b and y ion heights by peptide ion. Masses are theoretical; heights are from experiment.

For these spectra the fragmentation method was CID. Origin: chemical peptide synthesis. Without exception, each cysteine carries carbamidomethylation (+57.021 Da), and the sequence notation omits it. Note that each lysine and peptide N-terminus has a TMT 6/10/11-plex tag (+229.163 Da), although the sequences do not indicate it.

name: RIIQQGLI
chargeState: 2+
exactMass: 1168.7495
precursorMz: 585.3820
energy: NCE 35
x: [245.186,370.753,386.271,430.266,434.782,463.293,499.355,519.835,558.325,612.439,740.498,868.557,925.578,1038.662]
rel_int: [2,5,6,3,15,58,5,100,4,9,8,5,20,6]
assignment: ["y2","b4 2+","b1","y4","b5 2+","b6 2+","b2","b7 2+","y5","b3","b4","b5","b6","b7"]

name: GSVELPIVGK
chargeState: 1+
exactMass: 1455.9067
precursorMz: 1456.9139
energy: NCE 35
x: [433.297,473.292,532.366,602.335,645.450,715.419,742.502,812.472,855.586,925.556,984.629,1024.624,1081.646,1083.698,1170.729]
rel_int: [10,8,17,56,2,71,100,21,37,61,15,75,23,6,11]
assignment: ["y2","b3","y3","b4","y4","b5","y5","b6","y6","b7","y7","b8","b9","y8","y9"]

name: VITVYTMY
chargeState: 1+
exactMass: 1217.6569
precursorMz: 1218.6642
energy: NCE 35
x: [414.169,442.323,543.370,577.233,642.439,676.301,777.349,805.502,890.433,906.550,1037.590]
rel_int: [5,40,60,2,100,1,11,85,3,79,34]
assignment: ["y3","b2","b3","y4","b4","y5","y6","b5","y7","b6","b7"]